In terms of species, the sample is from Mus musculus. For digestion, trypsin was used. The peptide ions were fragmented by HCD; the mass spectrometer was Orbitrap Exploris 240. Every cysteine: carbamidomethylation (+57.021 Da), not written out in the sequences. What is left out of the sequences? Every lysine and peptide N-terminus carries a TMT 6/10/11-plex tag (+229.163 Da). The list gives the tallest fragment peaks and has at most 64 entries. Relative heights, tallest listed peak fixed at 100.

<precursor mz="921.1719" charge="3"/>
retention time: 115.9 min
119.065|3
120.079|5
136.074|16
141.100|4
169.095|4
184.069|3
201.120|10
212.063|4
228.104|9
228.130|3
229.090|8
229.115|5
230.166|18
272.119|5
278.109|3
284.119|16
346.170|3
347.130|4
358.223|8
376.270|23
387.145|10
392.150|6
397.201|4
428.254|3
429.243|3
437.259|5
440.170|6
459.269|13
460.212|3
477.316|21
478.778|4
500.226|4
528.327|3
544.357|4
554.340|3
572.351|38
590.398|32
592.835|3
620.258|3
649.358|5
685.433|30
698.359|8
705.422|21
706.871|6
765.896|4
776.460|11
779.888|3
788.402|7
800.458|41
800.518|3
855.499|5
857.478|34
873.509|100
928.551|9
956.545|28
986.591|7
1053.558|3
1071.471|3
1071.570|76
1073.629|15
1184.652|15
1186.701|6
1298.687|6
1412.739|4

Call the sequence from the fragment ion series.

The precursor's neutral mass is 2760.494 Da, given m/z 921.1719 and charge 3+.

From the C-terminus, the y series, with water plus one proton (19.018) as its origin:
y1 376.270: +357.252 = K(+229.16)
y2 477.316: +101.046 = T
y3 590.398: +113.082 = L/I
y4 705.422: +115.024 = D
y5 776.460: +71.038 = A
y6 873.509: +97.049 = P
y7 986.591: +113.082 = L/I
y8 1073.629: +87.038 = S
y9 1186.701: +113.072 = L/I
Step from the last y ion to MH+: 1574.80 = unidentified residues

b series, N-terminal end first, starting from the mass of a proton (1.007):
b1 358.223: +357.216 = Q with the terminal +229.16
b2 459.269: +101.046 = T
b3 572.351: +113.082 = L/I
b4 685.433: +113.082 = L/I
b5 800.458: +115.025 = D
b6 857.478: +57.020 = G
b7 956.545: +99.067 = V
b8 1071.570: +115.025 = D
b9 1184.652: +113.082 = L/I
b10 1298.687: +114.035 = N
b11 1412.739: +114.052 = N

Given the precursor mass, the b ion at 1412.739 and the y ion at 1186.701 break bonds that are 163.07 apart: Y

The peptide that matches is QTIIDGVDINNYLSLPADLTK, with a calculated mass of 2760.532 Da. The steps do not tell L from I, so the letters chosen there are not shown by the ladders.

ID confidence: high
Ion assignments: imm. Y = 136.074, int(PA-CO) = 141.100, int(PA) = 169.095, int(LS) = 201.120, int(IN) = 228.130, int(NN) = 229.090, int(ID) = 229.115, intact tag = 230.166, int(DGV) = 272.119, int(NY) = 278.109, int(PAD) = 284.119, b(1) = 358.223, y(1) = 376.270, int(DGVD) = 387.145, int(NNY) = 392.150, int(LPAD) = 397.201, y(6)-H2O++ = 428.254, y(6)++ = 437.259, b(2) = 459.269, y(2) = 477.316, a(3) = 544.357, b(3)-H2O = 554.340, b(3) = 572.351, y(3) = 590.398, b(4) = 685.433, y(4) = 705.422, y(5) = 776.460, b(5) = 800.458, y(6)-H2O = 855.499, b(6) = 857.478, y(6) = 873.509, a(7) = 928.551, b(7) = 956.545, y(7) = 986.591, b(8)-H2O = 1053.558, b(8) = 1071.570, y(8) = 1073.629, b(9) = 1184.652, y(9) = 1186.701, b(10) = 1298.687, b(11) = 1412.739